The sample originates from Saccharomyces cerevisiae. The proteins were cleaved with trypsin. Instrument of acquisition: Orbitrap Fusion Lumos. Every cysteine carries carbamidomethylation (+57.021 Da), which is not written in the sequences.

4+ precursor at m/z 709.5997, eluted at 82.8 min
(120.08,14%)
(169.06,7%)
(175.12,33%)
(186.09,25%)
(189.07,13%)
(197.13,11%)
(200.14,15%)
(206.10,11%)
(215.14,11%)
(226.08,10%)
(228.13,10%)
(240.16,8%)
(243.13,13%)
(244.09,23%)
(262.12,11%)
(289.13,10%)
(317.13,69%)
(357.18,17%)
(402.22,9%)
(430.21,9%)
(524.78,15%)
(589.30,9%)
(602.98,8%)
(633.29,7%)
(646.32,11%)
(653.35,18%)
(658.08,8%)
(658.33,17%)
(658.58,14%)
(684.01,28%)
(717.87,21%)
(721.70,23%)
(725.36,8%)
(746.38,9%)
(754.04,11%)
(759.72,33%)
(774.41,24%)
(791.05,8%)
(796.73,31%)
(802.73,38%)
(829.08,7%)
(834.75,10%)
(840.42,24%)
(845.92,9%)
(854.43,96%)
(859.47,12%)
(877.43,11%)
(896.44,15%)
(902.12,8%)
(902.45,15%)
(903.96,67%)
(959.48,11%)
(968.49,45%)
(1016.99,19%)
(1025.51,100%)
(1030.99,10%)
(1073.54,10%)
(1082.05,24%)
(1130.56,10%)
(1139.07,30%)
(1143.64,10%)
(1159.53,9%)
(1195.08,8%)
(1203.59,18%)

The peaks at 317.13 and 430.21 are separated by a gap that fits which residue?
The difference is 113.08, which corresponds to leucine or isoleucine (L/I), residue mass 113.08.

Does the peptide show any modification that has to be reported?
No.

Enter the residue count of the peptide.
A total of 23 residues.

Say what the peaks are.
- y1+ +R, 175.12
- y8++, 524.78
- y9++ +E, 589.30
- y10++ +K, 653.35
- y11++ +E, 717.87
- y12++ +L, 774.41
- y13++ +C, 854.43
- y14++ +V, 903.96
- y14+++, 602.98
- y15++ +E, 968.49
- y16++ +N, 1025.51
- y16+++, 684.01
- y17++ +L, 1082.05
- y17+++, 721.70
- y18++ +N, 1139.07
- y18+++, 759.72
- y19++ +E, 1203.59
- y19+++, 802.73
- y20+++ +I, 840.42
- y22+++ +GQ, 902.12
- b2+ +MG, 189.07
- b3+ +Q, 317.13
- b4+ +I, 430.21
- y13-NH3++, 845.92
- y15-H2O++, 959.48
- y16-NH3++, 1016.99
- y17-NH3++, 1073.54
- y18-NH3++, 1130.56
- y19-NH3++, 1195.08
- a3+, 289.13
- a4+, 402.22
- int. GQ, 186.09
- int. NL-CO, 200.14
- int. IE-CO, 215.14
- int. EN-H2O, 226.08
- int. NL, 228.13
- int. IE, 243.13
- int. EN, 244.09
- int. IEN, 357.18
- immonium F, 120.08
- y22+++ 13C, 902.45

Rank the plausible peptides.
{"MGQIENLNEVCLEKENRFEIVDR": "99%"}

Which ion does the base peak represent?
What appears at m/z 1025.51 is y16++, namely the last 16 residues (NEVCLEKENRFEIVDR), charge 2+.

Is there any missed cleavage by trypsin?
2, on the C-terminal side of K14 and R17.